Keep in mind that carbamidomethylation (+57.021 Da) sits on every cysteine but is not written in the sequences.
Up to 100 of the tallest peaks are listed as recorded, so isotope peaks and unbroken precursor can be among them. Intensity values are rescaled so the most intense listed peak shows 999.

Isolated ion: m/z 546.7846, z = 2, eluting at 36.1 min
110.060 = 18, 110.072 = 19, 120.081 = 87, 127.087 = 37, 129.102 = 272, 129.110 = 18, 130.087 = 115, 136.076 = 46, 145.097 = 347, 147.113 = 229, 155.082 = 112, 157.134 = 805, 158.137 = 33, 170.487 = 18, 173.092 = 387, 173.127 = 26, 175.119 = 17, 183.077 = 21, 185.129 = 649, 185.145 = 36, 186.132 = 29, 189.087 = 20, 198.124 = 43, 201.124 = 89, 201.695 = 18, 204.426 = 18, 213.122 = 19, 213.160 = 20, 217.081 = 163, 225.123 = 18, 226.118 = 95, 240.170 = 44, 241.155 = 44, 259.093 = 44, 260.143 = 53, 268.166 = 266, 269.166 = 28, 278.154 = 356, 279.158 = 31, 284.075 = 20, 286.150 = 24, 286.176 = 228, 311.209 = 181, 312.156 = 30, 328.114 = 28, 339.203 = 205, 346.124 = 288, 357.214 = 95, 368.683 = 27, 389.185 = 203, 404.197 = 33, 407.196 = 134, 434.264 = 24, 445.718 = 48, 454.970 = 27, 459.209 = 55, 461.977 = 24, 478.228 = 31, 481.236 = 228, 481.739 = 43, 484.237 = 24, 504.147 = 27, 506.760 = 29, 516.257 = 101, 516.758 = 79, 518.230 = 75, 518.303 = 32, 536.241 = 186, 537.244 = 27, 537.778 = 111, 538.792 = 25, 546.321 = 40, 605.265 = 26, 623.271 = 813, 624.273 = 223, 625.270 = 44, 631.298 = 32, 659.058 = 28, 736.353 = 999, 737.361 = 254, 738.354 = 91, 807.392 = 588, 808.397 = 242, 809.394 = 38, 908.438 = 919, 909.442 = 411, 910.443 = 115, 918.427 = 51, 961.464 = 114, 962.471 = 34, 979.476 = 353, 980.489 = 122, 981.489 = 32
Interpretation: LATALSEEMK, near certain
Calculated mass: 1091.5533 Da; Error: +1.3 ppm; Precursor neutral mass: 1091.555 Da; Order not shown by the fragments: none
Matched peaks: 129.102: y1-H2O, 130.087: y1-NH3, 145.097: internal AT-CO, 147.113: y1, 155.082: internal AT-H2O, 157.134: a2, 158.137: a2 13C, 173.092: internal AT, 173.127: internal LS-CO, 185.129: b2, 186.132: b2 13C, 189.087: internal SE-CO, 201.124: internal LS, 217.081: internal SE, 259.093: internal EE, 260.143: y2-H2O, 268.166: b3-H2O, 278.154: y2, 279.158: y2 13C, 286.176: b3, 328.114: internal SEE-H2O, 339.203: b4-H2O, 346.124: internal SEE, 357.214: b4, 368.683: y6^2, 389.185: y3-H2O, 404.197: y7^2, 407.196: y3, 445.718: y8-H2O^2, 459.209: internal LSEE, 481.236: y9-H2O^2, 481.739: y9-H2O^2 13C, 518.230: y4-H2O, 536.241: y4, 537.244: y4 13C, 537.778: parent-H2O^2, 605.265: y5-H2O, 623.271: y5, 624.273: y5 13C, 736.353: y6, 737.361: y6 13C, 807.392: y7, 808.397: y7 13C, 809.394: y7 13C2, 908.438: y8, 909.442: y8 13C, 910.443: y8 13C2, 961.464: y9-H2O, 962.471: y9-H2O 13C, 979.476: y9

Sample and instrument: The sample comes from Homo sapiens. The proteins underwent trypsin digestion. Fragmentation technique: HCD.